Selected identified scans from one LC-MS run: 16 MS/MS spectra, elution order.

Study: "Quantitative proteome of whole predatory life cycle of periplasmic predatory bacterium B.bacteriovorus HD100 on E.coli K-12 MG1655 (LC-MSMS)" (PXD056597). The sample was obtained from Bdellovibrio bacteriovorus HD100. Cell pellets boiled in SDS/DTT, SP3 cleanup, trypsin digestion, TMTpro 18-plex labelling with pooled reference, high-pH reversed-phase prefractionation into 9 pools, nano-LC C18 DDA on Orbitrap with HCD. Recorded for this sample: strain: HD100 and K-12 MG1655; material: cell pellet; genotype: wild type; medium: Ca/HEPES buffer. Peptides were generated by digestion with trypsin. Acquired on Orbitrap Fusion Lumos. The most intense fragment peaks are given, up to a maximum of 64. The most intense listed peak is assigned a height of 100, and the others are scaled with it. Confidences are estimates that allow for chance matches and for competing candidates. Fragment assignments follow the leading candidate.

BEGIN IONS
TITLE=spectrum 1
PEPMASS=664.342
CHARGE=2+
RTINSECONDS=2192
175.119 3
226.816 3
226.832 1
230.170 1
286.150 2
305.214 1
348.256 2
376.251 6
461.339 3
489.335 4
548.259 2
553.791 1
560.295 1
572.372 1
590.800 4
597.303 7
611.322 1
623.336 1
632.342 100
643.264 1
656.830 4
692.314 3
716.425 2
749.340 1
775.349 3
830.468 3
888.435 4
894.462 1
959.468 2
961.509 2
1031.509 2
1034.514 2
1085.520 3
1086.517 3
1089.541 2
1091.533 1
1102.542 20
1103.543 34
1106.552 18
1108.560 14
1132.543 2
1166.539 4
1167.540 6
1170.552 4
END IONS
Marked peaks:
mz,ion
175.119,y1+
286.150,y2-NH3+
305.214,cleaved tag
348.256,a1+
376.251,b1+
461.339,a2+
489.335,b2+
548.259,y4+
572.372,b3-CH4SO+
632.342,precursor-CH4SO++
692.314,y6+
716.425,b5-CH4SO+
775.349,y7-CH4SO+
830.468,b6-CH4SO+
888.435,y8-CH4SO+
894.462,b6+
961.509,b7-CH4SO+
Candidate peptides:
1) (tmtpro)-ALM(ox)GSNMQR - fairly high

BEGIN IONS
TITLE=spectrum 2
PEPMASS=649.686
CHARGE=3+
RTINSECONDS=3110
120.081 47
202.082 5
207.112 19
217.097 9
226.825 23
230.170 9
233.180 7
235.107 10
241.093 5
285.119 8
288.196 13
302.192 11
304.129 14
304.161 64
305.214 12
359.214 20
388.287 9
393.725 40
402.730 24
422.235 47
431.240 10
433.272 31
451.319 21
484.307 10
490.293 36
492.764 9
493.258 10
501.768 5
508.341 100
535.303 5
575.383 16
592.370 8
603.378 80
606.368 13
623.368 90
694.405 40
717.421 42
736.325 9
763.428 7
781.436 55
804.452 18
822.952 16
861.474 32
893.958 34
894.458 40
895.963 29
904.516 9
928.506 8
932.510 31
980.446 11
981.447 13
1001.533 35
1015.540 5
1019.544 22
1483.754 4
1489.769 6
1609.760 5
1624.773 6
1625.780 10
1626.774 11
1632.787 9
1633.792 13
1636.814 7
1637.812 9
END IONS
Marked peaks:
mz,ion
120.081,imm F
202.082,int(NS)
207.112,int(SF-CO)
217.097,int(SF-H2O)
235.107,int(SF)
305.214,cleaved tag
433.272,b1+
451.319,y1+
490.293,b2+
508.341,y2+
575.383,a3+
603.378,b3+
623.368,y3+
694.405,y4+
717.421,b4+
763.428,y5-H2O+
781.436,y5+
804.452,b5+
861.474,b6+
904.516,a7+
928.506,y6+
932.510,b7+
1001.533,b8-H2O+
1015.540,y7+
1019.544,b8+
Candidate peptides:
1) (tmtpro)-QGINSGASFSADGK(tmtpro) - high

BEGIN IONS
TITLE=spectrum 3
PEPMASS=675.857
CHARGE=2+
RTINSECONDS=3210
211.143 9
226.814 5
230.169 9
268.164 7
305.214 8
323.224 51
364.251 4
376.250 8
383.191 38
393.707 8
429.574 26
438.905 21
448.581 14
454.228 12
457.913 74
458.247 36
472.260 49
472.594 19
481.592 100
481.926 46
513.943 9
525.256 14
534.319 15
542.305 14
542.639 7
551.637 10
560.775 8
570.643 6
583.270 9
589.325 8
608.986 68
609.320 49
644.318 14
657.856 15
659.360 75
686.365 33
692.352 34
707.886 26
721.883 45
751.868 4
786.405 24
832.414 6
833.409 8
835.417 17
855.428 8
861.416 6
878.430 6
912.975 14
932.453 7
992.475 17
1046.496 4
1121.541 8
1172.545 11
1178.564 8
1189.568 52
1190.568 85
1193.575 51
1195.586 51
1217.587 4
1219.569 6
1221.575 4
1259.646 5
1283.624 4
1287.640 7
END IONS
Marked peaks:
mz,ion
305.214,cleaved tag
659.360,y5+
692.352,b4+
861.416,y7+
878.430,b5+
932.453,y8+
992.475,b6+
Candidate peptides:
1) (tmtpro)-NASDWNLAR - fairly high

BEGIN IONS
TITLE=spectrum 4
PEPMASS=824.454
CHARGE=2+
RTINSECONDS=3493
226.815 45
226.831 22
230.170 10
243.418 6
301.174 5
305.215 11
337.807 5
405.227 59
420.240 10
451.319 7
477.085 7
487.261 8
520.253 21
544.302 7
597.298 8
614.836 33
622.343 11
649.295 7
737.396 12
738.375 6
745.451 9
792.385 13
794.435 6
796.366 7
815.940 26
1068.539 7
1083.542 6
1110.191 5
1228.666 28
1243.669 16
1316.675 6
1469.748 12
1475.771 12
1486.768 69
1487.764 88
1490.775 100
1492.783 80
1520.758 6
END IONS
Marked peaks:
mz,ion
305.215,cleaved tag
405.227,y3+
420.240,b1+
520.253,y4+
614.836,y7++
622.343,b5++
649.295,y5+
737.396,b7++
796.366,y6+
815.940,precursor-NH3++
1228.666,y7+
1243.669,b5+
Candidate peptides:
1) (tmtpro)-DK(tmtpro)FEDMVR - high

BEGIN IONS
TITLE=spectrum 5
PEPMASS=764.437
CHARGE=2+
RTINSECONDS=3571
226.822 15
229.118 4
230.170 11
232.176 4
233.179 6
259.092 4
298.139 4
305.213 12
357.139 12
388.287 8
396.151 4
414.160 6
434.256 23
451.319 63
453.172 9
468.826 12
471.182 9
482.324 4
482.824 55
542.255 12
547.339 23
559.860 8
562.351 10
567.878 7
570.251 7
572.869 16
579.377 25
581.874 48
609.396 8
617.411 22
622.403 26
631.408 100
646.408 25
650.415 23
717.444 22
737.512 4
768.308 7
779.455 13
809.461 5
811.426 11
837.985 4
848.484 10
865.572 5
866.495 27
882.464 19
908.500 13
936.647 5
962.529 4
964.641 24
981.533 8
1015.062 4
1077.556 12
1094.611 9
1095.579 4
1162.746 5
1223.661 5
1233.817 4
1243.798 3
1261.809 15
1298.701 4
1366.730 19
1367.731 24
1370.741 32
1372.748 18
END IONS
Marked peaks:
mz,ion
305.213,cleaved tag
434.256,b1+
451.319,y1+
547.339,b2+
646.408,b3+
717.444,b4+
811.426,y4+
848.484,b5+
882.464,y5+
962.529,b6+
981.533,y6+
1077.556,b7+
1094.611,y7+
Candidate peptides:
1) (tmtpro)-ELVAMNDK(tmtpro) - high

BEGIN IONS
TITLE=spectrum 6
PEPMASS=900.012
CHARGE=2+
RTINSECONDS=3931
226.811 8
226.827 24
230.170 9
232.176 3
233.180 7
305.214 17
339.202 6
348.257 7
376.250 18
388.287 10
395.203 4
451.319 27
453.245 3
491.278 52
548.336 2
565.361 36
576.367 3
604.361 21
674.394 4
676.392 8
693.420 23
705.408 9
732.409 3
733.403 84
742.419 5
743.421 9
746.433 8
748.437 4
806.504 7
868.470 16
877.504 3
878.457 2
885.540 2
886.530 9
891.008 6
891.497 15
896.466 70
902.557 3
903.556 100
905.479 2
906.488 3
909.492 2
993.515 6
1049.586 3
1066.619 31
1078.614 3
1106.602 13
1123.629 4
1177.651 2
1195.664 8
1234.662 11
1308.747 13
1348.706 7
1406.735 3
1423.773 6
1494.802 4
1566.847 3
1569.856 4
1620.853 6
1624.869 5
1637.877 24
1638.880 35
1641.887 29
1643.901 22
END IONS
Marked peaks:
mz,ion
305.214,cleaved tag
339.202,int(PLQ)
348.257,a1+
376.250,b1+
451.319,y1+
453.245,int(PLQN)
491.278,b2+
548.336,y2-NH3+
565.361,y2+
576.367,a3+
604.361,b3+
676.392,y3-NH3+
693.420,y3+
705.408,a4+
733.403,b4+
806.504,y4+
868.470,a5+
878.457,b5-H2O+
886.530,y5-NH3+
891.008,precursor-H2O++
891.497,precursor-NH3++
896.466,b5+
903.556,y5+
993.515,b6+
1049.586,y6-NH3+
1066.619,y6+
1078.614,a7+
1106.602,b7+
1177.651,y7-H2O+
1195.664,y7+
1234.662,b8+
1308.747,y8+
1348.706,b9+
1406.735,y9-NH3+
1423.773,y9+
Candidate peptides:
1) (tmtpro)-ADLEYPLQNK(tmtpro) - high

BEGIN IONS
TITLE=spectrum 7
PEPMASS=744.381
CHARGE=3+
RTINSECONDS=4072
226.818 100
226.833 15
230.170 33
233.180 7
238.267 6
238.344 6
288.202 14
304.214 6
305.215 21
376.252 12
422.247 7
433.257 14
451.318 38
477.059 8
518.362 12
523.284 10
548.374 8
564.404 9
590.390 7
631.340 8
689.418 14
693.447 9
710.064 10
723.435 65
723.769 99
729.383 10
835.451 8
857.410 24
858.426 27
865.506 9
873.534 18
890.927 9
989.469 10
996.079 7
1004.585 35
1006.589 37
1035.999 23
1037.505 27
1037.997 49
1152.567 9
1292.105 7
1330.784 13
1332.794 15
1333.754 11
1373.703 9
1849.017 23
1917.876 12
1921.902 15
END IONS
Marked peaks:
mz,ion
304.214,y2++
305.215,cleaved tag
433.257,y4++
590.390,y2-NH3+
729.383,b3+
858.426,b4+
865.506,y4+
989.469,b5+
1373.703,y8+
Candidate peptides:
1) (tmtpro)-FNYEMYVDEEK(tmtpro)R - fairly high

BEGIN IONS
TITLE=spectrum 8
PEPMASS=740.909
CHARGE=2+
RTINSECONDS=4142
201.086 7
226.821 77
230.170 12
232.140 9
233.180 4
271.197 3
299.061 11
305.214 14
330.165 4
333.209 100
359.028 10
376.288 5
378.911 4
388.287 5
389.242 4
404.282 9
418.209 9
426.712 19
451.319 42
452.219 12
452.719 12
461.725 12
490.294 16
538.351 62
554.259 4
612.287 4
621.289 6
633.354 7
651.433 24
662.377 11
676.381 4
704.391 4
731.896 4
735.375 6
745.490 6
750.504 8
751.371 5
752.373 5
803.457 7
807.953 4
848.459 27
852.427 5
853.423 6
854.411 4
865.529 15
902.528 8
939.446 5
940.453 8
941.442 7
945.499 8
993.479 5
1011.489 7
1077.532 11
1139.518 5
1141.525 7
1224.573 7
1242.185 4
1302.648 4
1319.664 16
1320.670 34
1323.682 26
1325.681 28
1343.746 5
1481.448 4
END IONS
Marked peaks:
mz,ion
232.140,y2+
305.214,cleaved tag
376.288,a1+
404.282,b1+
633.354,b4+
731.896,precursor-H2O++
735.375,y7+
803.457,b6+
848.459,y8+
902.528,b7+
1077.532,y11+
Candidate peptides:
1) (tmtpro)-VGGDLGVFAEGR - fairly high
Probably co-isolated: (tmtpro)-GQM(ox)NTSAETIDVLSK(tmtpro), 3+, precursor 740.06. Ions: y1+ 451.319, b2+ 490.294, y2+ 538.351, y3+ 651.433, y4+ 750.504, b4+ 751.371, y5+ 865.529, b6+ 939.446

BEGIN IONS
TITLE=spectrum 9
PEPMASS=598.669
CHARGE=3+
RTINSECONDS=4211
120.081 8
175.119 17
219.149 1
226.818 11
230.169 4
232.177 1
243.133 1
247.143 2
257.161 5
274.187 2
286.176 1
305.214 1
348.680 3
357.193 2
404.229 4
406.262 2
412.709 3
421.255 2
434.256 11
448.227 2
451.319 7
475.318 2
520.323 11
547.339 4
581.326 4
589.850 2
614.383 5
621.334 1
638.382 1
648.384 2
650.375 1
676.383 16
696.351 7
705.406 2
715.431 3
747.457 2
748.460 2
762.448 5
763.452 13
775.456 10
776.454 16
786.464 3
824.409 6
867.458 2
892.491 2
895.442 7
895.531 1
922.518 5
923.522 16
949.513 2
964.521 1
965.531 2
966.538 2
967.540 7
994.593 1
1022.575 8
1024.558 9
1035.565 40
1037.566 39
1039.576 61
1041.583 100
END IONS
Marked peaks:
mz,ion
120.081,imm F
305.214,cleaved tag
406.262,a1+
434.256,b1+
451.319,y1+
581.326,b2+
614.383,y2+
696.351,b3+
715.431,y3+
786.464,y4+
824.409,b4+
895.442,b5+
Candidate peptides:
1) (tmtpro)-EFDQALATYK(tmtpro) - fairly high
Probably co-isolated: (tmtpro)-ELEVFVR, 2+, precursor 598.35. Ions: y1+ 175.119, y2+ 274.187, y3+ 421.255, y4+ 520.323, b2+ 547.339, b3+ 676.383, y6+ 762.448, b4+ 775.456, b5+ 922.518

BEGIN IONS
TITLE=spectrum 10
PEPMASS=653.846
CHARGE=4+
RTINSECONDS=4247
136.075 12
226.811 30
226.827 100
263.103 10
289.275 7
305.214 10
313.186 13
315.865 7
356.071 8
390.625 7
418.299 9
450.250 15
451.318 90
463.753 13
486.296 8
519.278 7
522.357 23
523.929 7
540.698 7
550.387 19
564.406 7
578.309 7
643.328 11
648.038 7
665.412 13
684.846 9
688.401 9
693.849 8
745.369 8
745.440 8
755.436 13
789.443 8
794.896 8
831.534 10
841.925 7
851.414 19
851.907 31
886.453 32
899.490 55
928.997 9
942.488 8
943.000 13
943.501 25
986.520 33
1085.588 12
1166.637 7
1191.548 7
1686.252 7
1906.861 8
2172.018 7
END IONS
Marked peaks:
mz,ion
305.214,cleaved tag
451.318,y1+
463.753,b5++
550.387,y2+
643.328,b8++
665.412,y3+
684.846,b9-H2O++
693.849,b9++
789.443,b4+
851.414,b13++
Candidate peptides:
1) (tmtpro)-EQLNHIDMTNSGGVFDVK(tmtpro) - fairly high

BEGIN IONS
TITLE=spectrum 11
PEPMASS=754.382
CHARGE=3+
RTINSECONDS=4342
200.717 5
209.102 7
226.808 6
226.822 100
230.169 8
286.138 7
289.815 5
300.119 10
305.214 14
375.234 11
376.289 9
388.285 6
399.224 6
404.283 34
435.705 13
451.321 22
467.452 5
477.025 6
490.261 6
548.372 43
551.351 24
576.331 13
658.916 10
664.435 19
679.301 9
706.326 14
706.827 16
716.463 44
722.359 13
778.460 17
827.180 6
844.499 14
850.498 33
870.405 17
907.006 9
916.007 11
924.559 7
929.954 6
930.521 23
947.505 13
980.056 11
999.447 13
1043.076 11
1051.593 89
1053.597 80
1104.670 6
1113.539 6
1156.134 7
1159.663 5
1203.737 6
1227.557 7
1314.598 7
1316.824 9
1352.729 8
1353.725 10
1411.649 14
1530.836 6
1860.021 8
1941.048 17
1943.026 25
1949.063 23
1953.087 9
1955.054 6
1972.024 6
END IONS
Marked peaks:
mz,ion
300.119,int(DPS)
305.214,cleaved tag
375.234,y3+
376.289,a1+
404.283,b1+
435.705,y7++
490.261,y4+
551.351,b2+
664.435,b3+
679.301,int(PSDLEH)
706.326,y12++
706.827,y12++ isotope
850.498,b5+
870.405,y7+
999.447,y8+
1227.557,y10+
1314.598,y11+
1411.649,y12+
Candidate peptides:
1) (tmtpro)-VFLADPSDLEHQDDLSR - high

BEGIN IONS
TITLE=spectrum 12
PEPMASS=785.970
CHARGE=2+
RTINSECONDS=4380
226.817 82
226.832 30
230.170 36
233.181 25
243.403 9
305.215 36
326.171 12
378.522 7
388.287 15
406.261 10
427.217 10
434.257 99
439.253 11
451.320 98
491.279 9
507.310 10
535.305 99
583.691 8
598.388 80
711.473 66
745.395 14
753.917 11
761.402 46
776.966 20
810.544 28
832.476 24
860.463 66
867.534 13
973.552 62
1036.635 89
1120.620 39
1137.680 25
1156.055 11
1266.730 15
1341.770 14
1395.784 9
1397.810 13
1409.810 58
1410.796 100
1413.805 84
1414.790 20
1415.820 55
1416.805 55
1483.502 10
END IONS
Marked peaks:
mz,ion
305.215,cleaved tag
326.171,int(PEV)
406.261,a1+
427.217,int(TPEV)
434.257,b1+
439.253,int(PEVL)
451.320,y1+
507.310,a2+
535.305,b2+
598.388,y2+
711.473,y3+
761.402,b4+
776.966,precursor-H2O++
810.544,y4+
832.476,a5+
860.463,b5+
973.552,b6+
1036.635,y6+
1120.620,b7+
1137.680,y7+
Candidate peptides:
1) (tmtpro)-ETPEVLFK(tmtpro) - high

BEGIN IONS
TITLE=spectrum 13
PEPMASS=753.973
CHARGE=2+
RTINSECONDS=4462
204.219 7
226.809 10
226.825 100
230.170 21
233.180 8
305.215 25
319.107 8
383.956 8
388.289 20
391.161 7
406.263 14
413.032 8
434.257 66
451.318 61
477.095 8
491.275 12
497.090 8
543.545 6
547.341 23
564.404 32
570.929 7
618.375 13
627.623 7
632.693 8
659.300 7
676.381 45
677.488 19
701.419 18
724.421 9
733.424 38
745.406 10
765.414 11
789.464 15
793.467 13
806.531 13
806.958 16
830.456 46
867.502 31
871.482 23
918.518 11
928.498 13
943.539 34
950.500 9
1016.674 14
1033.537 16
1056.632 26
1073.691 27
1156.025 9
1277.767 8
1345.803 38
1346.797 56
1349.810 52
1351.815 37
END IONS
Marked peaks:
mz,ion
305.215,cleaved tag
406.263,a1+
434.257,b1+
451.318,y1+
491.275,b2+
564.404,y2+
677.488,y3+
701.419,b4+
806.531,y4+
830.456,b5+
943.539,b6+
1016.674,y6+
1056.632,b7+
1073.691,y7+
Candidate peptides:
1) (tmtpro)-EGPIEILK(tmtpro) - high

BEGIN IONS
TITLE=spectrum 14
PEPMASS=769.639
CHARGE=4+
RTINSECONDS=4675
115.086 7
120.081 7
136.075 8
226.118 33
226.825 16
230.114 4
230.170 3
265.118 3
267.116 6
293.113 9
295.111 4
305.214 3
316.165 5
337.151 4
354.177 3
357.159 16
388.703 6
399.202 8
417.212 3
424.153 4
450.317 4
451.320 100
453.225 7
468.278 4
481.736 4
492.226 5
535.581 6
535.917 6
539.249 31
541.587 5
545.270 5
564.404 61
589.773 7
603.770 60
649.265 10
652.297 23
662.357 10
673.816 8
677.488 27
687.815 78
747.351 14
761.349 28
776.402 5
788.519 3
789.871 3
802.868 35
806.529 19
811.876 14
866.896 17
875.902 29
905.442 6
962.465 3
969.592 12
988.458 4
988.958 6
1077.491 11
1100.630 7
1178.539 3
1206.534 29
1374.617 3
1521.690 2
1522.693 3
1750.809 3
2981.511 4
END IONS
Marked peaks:
mz,ion
120.081,imm F
136.075,imm Y
226.118,int(QP)
230.114,int(TQ)
265.118,int(YE-CO)
267.116,int(MY-CO)
293.113,int(YE)
295.111,int(MY)
305.214,cleaved tag
316.165,int(PAF)
354.177,int(QPQ)
357.159,int(PQM)
388.703,b4++
417.212,int(PAFT)
424.153,int(MYE)
451.320,y1+
453.225,b5++
468.278,b1+
481.736,b6++
539.249,b7++
545.270,int(PAFTQ)
564.404,y2+
603.770,b8++
649.265,int(PQMYE)
652.297,b9++
662.357,b3+
677.488,y3+
687.815,b10++
761.349,b11++
776.402,b4+
788.519,y4-H2O+
802.868,b12-H2O++
806.529,y4+
811.876,b12++
866.896,b13-H2O++
875.902,b13++
905.442,b5+
962.465,b6+
969.592,y5+
988.458,b15++
988.958,b15++ isotope
1077.491,b7+
1100.630,y6+
1178.539,a8+
1206.534,b8+
1374.617,b10+
1521.690,b11+
1522.693,b11+ isotope
1750.809,b13+
Candidate peptides:
1) (tmtpro)-YGHNEGDEPAFTQPQMYELIK(tmtpro) - high

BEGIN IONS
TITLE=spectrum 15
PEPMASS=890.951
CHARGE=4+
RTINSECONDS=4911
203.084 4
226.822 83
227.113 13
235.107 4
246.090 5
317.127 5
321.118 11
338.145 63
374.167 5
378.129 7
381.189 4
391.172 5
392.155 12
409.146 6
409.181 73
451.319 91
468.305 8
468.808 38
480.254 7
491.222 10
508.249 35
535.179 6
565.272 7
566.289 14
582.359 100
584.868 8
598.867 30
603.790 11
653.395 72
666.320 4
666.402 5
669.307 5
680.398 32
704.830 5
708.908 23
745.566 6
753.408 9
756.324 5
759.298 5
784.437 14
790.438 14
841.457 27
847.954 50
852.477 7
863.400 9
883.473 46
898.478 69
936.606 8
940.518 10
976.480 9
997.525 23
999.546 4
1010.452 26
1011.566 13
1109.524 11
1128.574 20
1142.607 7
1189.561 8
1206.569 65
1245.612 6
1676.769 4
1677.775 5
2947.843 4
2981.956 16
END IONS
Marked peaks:
mz,ion
378.129,int(DFD)
468.808,b3++
566.289,y4+
598.867,b5++
603.790,y11++
680.398,b6++
708.908,b7++
759.298,int(PYYGYD)
790.438,b8++
847.954,b9++
883.473,b10++
936.606,b3+
997.525,b12++
1010.452,y9+
1109.524,y10+
1128.574,b14++
1206.569,y11+
Candidate peptides:
1) (tmtpro)-K(tmtpro)AQPYYGYDALDFDVPVGTNGDIYDR - high

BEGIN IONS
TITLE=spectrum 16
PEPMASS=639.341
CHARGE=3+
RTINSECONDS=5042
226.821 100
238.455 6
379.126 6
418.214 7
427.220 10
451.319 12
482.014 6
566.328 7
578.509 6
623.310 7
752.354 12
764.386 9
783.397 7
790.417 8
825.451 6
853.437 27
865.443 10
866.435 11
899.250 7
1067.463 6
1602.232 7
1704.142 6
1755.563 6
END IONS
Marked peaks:
mz,ion
566.328,b2+
623.310,y5+
752.354,y6+
764.386,b4-H2O+
853.437,b5+
865.443,y7+
Candidate peptides:
1) (tmtpro)-NFDTAVVLEGIYDR - fairly high